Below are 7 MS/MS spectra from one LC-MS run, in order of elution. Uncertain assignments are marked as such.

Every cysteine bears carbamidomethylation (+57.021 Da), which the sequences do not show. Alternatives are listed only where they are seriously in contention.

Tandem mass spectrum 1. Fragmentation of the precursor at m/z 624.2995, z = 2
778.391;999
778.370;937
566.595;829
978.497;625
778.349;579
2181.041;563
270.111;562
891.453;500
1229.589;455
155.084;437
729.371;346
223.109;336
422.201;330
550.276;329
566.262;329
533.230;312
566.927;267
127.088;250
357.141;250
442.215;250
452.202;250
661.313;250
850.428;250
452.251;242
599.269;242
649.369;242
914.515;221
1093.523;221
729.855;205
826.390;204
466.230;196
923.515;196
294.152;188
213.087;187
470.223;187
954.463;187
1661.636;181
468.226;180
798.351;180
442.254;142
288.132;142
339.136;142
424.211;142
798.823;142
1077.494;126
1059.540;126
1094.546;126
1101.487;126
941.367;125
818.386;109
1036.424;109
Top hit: GPDSIEVQQM[Oxidation]K 0.99
Interpreted peaks: 127.088 -> a2, 155.084 -> b2, 213.087 -> PD internal, 270.111 -> b3, 294.152 -> y2, 339.136 -> b4-H2O, 357.141 -> b4, 422.201 -> y3, 452.202 -> b5-H2O, 470.223 -> b5, 533.230 -> y4-NH3, 550.276 -> y4, 599.269 -> b6, 778.370 -> y6, 826.390 -> b8, 891.453 -> y7, 954.463 -> b9, 978.497 -> y8, 1093.523 -> y9, 1101.487 -> b10

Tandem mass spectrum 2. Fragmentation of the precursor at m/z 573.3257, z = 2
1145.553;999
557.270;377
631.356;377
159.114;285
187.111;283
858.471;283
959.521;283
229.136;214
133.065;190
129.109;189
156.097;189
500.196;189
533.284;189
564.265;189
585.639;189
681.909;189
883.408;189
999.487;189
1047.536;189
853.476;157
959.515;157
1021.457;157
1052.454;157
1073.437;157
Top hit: no confident match

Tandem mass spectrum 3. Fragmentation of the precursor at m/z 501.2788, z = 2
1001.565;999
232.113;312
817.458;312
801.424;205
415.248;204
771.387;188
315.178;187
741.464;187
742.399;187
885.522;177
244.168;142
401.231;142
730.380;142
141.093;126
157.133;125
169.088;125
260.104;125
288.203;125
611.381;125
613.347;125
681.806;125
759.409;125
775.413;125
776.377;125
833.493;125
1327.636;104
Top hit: unassigned

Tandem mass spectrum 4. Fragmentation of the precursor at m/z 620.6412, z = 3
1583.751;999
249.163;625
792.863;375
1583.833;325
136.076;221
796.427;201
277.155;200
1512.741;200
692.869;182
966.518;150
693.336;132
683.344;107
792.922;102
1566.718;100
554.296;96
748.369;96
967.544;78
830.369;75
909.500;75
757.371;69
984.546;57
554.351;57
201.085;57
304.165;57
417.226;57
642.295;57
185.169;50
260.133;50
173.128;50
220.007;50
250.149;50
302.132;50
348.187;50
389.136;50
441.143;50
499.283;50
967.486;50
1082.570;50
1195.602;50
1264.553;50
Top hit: YIAETSNDGLLEHIER 0.99
Interpreted peaks: 136.076 -> Imm-Y, 201.085 -> AE internal, 249.163 -> a2, 277.155 -> b2, 302.132 -> AET internal, 304.165 -> y2, 348.187 -> b3, 554.296 -> y4, 683.344 -> y5, 748.369 -> y13-NH3²⁺, 796.427 -> y6, 909.500 -> y7, 966.518 -> y8, 1195.602 -> y10, 1512.741 -> y13, 1566.718 -> y14-NH3, 1583.751 -> y14

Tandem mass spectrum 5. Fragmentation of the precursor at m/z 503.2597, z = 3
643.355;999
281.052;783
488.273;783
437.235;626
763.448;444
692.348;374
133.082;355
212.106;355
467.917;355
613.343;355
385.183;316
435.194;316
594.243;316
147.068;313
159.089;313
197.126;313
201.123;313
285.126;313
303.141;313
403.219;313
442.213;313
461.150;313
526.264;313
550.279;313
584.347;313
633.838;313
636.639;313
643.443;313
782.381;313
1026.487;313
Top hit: unknown

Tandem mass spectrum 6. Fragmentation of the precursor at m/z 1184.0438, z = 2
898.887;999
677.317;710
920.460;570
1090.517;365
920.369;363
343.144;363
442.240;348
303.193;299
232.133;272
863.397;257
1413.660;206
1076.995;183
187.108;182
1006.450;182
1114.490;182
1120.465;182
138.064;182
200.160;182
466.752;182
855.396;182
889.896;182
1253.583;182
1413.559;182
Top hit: DVQVEPGTQCYAVGWGSTEAGR 0.90
Interpreted peaks: 187.108 -> a2, 232.133 -> y2, 442.240 -> b4, 677.317 -> y7, 863.397 -> y8, 889.896 -> y17-H2O²⁺, 898.887 -> y17²⁺, 1076.995 -> y20²⁺, 1090.517 -> y11, 1114.490 -> b10, 1253.583 -> y12, 1413.660 -> y13

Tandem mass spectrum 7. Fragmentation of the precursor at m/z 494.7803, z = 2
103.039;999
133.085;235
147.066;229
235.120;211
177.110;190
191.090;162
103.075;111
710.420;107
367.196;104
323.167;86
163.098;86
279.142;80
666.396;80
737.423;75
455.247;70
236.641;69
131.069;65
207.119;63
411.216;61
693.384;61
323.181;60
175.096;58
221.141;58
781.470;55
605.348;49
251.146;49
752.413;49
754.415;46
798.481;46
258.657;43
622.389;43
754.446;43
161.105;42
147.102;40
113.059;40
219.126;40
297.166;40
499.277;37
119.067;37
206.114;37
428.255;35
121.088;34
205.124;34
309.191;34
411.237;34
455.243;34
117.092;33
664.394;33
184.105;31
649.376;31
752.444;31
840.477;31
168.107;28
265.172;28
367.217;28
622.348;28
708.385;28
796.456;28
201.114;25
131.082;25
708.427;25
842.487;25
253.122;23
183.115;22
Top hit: not identified

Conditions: Species: Opisthorchis viverrini. Sample conditions: material: 120k extracellular vesicles from adult worm excretory/secretory products; medium: RPMI 1640 with 1% glucose; extract: intravesicular cargo proteins (sonication release); fraction: gel slice 4. Digestion enzyme: trypsin. The instrument was TripleTOF 6600.